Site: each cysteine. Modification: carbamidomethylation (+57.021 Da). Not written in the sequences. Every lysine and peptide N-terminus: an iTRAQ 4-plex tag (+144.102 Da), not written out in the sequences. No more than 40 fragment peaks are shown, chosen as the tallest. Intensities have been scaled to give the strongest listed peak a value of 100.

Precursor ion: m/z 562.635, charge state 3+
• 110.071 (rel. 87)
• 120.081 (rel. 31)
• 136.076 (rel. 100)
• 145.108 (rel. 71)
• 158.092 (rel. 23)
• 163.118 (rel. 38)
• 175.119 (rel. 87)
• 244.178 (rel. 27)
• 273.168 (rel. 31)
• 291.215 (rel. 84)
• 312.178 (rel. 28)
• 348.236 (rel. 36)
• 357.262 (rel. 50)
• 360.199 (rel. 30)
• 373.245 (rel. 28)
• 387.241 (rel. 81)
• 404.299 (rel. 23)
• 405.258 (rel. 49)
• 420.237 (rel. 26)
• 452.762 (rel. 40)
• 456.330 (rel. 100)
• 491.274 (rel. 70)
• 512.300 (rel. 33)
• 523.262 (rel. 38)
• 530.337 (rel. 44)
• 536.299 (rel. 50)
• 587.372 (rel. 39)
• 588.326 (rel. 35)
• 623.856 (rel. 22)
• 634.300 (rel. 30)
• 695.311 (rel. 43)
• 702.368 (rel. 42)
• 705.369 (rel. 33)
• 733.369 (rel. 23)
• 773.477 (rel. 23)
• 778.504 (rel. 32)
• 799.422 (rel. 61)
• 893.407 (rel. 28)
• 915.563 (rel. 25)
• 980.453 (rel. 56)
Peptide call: VLVMANDPNYLHR - 99%
Mods: only the fixed ones
Monoisotopic mass: 1684.8841 Da
Matched intensity: 42%
Bond coverage: 9 of 12
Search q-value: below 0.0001
Protein match: Serine/threonine-protein phosphatase 2A 65 kDa regulatory subunit A beta isoform (Ppp2r1b, Q7TNP2)
Protein positions: 498-510
Organism: Mus musculus
What each peak is: H immonium 110.071 | Y immonium 136.076 | tag ion 145.108 | y1-NH3 158.092 | y1 175.119 | b1 244.178 | y2 312.178 | b2 357.262 | b3 456.330 | b4 587.372 | y4 588.326 | y5 702.368 | y6 799.422

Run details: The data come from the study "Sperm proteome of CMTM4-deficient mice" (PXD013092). The sample analysed here came from Mus musculus. Conditions of this sample: material: sperm; itraq mix: Cmtm4 knockout and wild type. Protein cleavage by trypsin. Source instrument: Q Exactive.